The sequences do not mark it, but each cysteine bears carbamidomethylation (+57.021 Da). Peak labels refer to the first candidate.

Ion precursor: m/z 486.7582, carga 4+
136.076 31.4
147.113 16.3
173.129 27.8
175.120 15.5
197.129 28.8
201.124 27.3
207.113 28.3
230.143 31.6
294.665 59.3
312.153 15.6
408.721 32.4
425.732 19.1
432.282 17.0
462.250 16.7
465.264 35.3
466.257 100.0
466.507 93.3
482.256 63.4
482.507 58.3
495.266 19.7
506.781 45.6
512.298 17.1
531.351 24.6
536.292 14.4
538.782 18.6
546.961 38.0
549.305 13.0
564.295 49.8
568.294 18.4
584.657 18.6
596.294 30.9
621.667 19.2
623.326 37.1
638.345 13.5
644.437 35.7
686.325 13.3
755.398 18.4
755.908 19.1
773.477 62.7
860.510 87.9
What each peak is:
175.12	y1
230.14	y3²⁺
294.67	y4²⁺
408.72	y6²⁺
465.26	y7²⁺
538.78	y8²⁺
596.29	y9²⁺
568.29	y13³⁺
512.30	b4
686.33	y5-NH3
506.78	y8-CH4SO²⁺
564.30	y9-CH4SO²⁺
495.27	b4-NH3
623.33	b5-NH3
425.73	b7-H2O²⁺
482.26	parent-H2O⁴⁺
482.51	parent-NH3⁴⁺
Best candidate: QLNRQLDM(+15.99)ILDEQRR
ID confidence: near certain
Alternative assignments: none close
PTMs: oxidation on M8; Precursor mass error: +1.5 ppm; Bonds covered: 9 of 14; Protein: Protein ERGIC-53 (Lman1, Q9D0F3); Residues: 355-369; Organism: Mus musculus; Observed mass: 1943.004 Da; Order not shown by the fragments: Q1-L2, N3-R4, Q5-L6, L10-D11, Q13-R14
Probably mixed in: LSEIVTLAK (2+, m/z 487.30): y1 147.11, b2 201.12, y4 432.28, y5 531.35, y6 644.44, y7 773.48, y8 860.51

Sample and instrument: The sample analysed here came from Mus musculus. Experimental condition: material: primary hepatocytes; genotype: liver-specific Cluh knockout. Proteins were subjected to digestion with trypsin. MS instrument: Q Exactive | fragmentation: HCD.